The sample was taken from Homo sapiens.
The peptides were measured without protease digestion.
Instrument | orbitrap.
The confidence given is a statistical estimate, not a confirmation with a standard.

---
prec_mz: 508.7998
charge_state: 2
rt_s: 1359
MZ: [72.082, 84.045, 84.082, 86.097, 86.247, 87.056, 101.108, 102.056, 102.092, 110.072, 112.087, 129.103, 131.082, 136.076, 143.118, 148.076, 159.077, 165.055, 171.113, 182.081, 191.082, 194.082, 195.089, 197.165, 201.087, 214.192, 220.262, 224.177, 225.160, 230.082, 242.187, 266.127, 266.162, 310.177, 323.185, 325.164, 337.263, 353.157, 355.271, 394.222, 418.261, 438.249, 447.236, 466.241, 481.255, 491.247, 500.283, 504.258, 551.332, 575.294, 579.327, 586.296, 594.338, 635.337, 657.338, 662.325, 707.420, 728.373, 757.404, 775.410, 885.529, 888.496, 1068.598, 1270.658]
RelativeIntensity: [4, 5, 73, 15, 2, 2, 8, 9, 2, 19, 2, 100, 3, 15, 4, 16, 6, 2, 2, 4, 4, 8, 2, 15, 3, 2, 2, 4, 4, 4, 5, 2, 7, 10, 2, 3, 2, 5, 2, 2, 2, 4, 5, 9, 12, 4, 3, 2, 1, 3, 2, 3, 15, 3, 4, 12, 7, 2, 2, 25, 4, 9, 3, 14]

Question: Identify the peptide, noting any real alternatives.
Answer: KIISAGHKY
Chance of being right: 99%
Also possible: none

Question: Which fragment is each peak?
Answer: 182.081 y1, 310.177 y2, 447.236 y3, 504.258 y4, 575.294 y5, 662.325 y6, 775.410 y7, 888.496 y8, 242.187 b2, 355.271 b3, 707.420 b7, 418.261 b8++, 757.404 y7-H2O, 224.177 b2-H2O, 225.160 b2-NH3, 337.263 b3-H2O, 101.108 a1, 214.192 a2, 500.283 precursor-NH3++, 266.127 int. AGH, 323.185 int. GHK, 353.157 int. SAGH, 394.222 int. AGHK, 84.082 immonium K-NH3, 86.097 immonium L/I, 110.072 immonium H, 136.076 immonium Y

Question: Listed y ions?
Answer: y1, y2, y3, y4, y5, y6, y7 and y8.

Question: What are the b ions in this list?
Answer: b2, b3, b7 and b8.

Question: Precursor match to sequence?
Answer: Theoretical m/z = 508.7980, thus error = +3.5 ppm.